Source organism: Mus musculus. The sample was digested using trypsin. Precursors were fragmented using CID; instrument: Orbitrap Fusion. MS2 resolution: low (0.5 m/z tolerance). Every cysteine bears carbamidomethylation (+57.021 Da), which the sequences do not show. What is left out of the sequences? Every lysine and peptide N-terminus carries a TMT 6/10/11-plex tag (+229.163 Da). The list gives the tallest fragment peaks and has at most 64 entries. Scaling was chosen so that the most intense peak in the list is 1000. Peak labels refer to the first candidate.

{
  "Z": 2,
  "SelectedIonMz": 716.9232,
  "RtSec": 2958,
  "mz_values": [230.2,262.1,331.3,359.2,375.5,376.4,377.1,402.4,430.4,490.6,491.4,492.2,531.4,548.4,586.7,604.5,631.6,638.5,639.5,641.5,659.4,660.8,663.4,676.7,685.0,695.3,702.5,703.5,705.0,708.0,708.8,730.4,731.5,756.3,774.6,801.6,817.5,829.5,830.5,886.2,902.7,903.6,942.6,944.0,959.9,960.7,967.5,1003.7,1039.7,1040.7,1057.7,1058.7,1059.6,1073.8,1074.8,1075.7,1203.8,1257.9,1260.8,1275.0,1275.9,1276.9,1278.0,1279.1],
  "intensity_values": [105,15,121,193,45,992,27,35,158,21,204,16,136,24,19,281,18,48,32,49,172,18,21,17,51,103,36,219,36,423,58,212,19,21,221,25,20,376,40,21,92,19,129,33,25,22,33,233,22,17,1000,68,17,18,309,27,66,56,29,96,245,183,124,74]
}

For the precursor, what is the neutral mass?
In daltons, 1431.832, from (m/z − 1.00728) × 2.

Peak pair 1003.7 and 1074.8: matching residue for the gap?
The distance between the peaks is 71.1, which fits the residue mass of alanine (A), 71.0.

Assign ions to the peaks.
a(1)+ 331.3
b(1)+ 359.2
y(1)+ 376.4
a(2)+ 402.4
b(2)+ 430.4
y(2)+ 491.4
b(3)+ 531.4
y(3)+ 604.5
b(4)-H2O+ 641.5
b(4)+ 659.4
a(5)+ 702.5
y(4)+ 703.5
precursor-H2O++ 708.0
b(5)+ 730.4
b(5)+ M+1 731.5
y(5)+ 774.6
a(6)+ 801.6
b(6)+ 829.5
b(6)+ M+1 830.5
y(6)+ 902.7
y(6)+ M+1 903.6
b(7)+ 942.6
y(7)+ 1003.7
b(8)-H2O+ 1039.7
b(8)+ 1057.7
b(8)+ M+1 1058.7
y(8)+ 1074.8
y(8)+ M+1 1075.7

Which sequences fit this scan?
EATQAVLDK
Estimated confidence: 0.99